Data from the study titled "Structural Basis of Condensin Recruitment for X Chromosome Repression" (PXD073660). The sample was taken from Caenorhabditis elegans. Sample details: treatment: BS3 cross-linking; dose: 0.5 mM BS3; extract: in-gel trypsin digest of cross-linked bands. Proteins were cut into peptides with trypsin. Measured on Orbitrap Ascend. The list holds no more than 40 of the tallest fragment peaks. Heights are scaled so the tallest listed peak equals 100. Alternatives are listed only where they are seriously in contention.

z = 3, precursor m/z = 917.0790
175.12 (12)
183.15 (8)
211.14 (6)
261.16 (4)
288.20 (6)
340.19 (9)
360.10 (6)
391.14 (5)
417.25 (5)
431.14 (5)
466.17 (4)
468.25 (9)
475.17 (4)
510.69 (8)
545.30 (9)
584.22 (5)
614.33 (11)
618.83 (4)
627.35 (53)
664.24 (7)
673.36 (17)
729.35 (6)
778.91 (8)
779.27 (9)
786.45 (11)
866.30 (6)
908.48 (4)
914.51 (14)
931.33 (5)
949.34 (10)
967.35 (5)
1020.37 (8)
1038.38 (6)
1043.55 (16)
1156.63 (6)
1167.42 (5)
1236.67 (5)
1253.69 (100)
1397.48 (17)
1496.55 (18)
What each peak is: 175.12: y1, 288.20: y2, 417.25: y3, 545.30: y4, 673.36: y5, 786.45: y6, 914.51: y7, 1043.55: y8, 1156.63: y9, 1253.69: y10, 627.35: y10^2, 391.14: b2, 664.24: b5, 779.27: b6, 866.30: b7, 967.35: b8, 1038.38: b9, 1167.42: b10, 1397.48: b12, 1496.55: b13, 1236.67: y10-17, 618.83: y10-17^2, 949.34: b8-18, 1020.37: b9-18, 183.15: internal PL-28, 211.14: internal PL, 340.19: internal PLE, 360.10: internal EDD, 431.14: internal AEDD, 468.25: internal PLEQ
Interpretation: [Carbamidomethyl]-M[Oxidation]WSGEDSTAEDDVPLEQIQQEIR
Match probability: 0.45
Alternatives: [Carbamidomethyl]-MW[Oxidation]SGEDSTAEDDVPLEQIQQEIR [0.15]; M[Oxidation]WSGE[Carbamidomethyl]DSTAEDDVPLEQIQQEIR [0.05]; something unlisted [0.35]
The fragments leave the site open.